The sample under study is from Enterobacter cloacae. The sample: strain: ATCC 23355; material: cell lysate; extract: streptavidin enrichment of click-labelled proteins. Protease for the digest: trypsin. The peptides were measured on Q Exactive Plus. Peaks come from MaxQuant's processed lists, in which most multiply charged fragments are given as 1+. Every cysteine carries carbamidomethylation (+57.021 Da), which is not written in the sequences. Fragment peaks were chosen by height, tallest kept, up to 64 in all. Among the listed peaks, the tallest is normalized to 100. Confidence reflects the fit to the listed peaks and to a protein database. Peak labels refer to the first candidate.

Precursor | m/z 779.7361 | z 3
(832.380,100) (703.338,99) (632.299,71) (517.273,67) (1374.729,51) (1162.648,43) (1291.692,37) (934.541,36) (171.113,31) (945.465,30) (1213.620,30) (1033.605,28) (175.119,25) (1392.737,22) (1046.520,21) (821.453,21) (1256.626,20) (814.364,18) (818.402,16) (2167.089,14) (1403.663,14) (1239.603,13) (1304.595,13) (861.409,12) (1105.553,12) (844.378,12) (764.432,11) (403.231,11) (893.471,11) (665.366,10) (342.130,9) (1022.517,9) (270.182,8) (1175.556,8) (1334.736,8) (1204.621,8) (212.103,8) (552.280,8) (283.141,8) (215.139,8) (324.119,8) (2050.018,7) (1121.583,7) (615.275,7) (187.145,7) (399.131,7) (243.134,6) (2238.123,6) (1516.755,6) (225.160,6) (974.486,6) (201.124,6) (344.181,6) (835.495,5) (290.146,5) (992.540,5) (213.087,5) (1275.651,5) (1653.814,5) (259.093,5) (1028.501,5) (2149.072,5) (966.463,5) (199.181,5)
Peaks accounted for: 175.119 -> y1 +R; 290.146 -> y2 +D; 403.231 -> y3 +L; 517.273 -> y4 +N; 171.113 -> b2 +VA; 270.182 -> b3 +V; 821.453 -> b8; 934.541 -> b9 +I; 1033.605 -> b10 +V; 1162.648 -> b11 +E; 1291.692 -> b12 +E; 1392.737 -> b13 +T; 814.364 -> y7-NH3; 1028.501 -> y9-NH3; 818.402 -> y14-NH3 2+; 974.486 -> y17-H2O 2+; 2050.018 -> y18-NH3; 2149.072 -> y19-NH3; 1374.729 -> b13-H2O; 344.181 -> internal-TEL
Best candidate: VAVTELAHIVEETLEANNLDR at M+1, 90%
Modifications: none | Order not fixed by the main ion series: V1-A2, T4-H8, L14-N17